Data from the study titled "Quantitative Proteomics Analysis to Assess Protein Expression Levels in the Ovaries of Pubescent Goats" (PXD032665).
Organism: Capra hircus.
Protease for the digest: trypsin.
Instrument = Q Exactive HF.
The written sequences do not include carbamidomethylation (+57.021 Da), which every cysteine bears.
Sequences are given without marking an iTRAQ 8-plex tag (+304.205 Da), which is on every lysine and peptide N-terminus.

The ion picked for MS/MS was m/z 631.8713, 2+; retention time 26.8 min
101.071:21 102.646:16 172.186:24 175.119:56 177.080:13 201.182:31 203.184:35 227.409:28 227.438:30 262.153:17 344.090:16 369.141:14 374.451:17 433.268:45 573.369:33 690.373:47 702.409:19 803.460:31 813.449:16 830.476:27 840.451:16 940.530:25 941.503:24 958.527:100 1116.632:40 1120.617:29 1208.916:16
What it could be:
* QQEIVVSR, probability 99%
Chemical formula: C47[13C]7H95N16[15N]O17
Calculated mass: 1261.7297 Da
Precursor error: -1.3 ppm
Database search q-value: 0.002
Measured neutral mass: 1261.728 Da
Residues the ladder does not order: none
Marked peaks: 175.119 y1; 690.373 b3; 433.268 b1; 573.369 y5; 803.460 b4; 830.476 y7; 101.071 immonium Q; 702.409 y6; 262.153 y2; 813.449 y7-NH3